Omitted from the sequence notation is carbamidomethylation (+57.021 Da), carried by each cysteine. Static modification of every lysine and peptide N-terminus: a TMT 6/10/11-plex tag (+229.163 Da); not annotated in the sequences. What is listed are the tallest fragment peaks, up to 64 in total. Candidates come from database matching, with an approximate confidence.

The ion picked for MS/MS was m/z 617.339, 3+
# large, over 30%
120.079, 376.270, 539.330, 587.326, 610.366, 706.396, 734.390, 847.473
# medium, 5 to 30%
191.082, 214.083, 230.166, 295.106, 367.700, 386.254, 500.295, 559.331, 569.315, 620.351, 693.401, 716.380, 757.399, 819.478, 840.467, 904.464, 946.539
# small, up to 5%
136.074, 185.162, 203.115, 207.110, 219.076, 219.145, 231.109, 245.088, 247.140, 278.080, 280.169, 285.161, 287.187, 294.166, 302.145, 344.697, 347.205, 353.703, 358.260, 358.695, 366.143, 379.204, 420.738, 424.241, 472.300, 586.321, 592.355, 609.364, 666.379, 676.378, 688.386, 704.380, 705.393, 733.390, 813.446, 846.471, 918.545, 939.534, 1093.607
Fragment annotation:
y1 +K	376.270
y2 +Y	539.330
y3 +A	610.366
y4 +M(ox)	757.399
y4^2+	379.204
y5 +F	904.464
b1 +G	287.187
b2 +V	386.254
b3 +N	500.295
b4 +S	587.326
b5 +F	734.390
b6 +L	847.473
b7 +V	946.539
b8 +F	1093.607
y3-18	592.355
y4-64	693.401
y4-64^2+	347.205
y5-64	840.467
y6-64	939.534
b4-18	569.315
b5-18	716.380
a2	358.260
a3	472.300
a4	559.331
a5	706.396
a6	819.478
a7	918.545
internal-M(ox)A-28	191.082
internal-M(ox)A	219.076
internal-VF-28	219.145
internal-VF	247.140
internal-FM(ox)	295.106
internal-FM(ox)A	366.143
immonium F	120.079
immonium Y	136.074
cleaved tag	230.166
Candidate: GVNSFLVFM(ox)AYK
Est. probability: 0.99
Modified residues: oxidation on M9
Theoretical neutral mass: 1849.0214 Da
Intensity explained: 89%
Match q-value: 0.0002
From protein: Dihydropyrimidinase-related protein 4 (Dpysl4, O35098)

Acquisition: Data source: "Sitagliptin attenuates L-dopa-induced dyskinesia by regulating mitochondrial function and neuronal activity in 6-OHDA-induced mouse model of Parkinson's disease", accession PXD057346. Sample from Mus musculus. Experimental condition: run type: fraction series; material: striatum; mixed conditions: vehicle + L-dopa and sitagliptin + L-dopa; fraction: fraction 07. Proteolysis was carried out with trypsin. MS/MS on Orbitrap Exploris 240, fragmentation by HCD.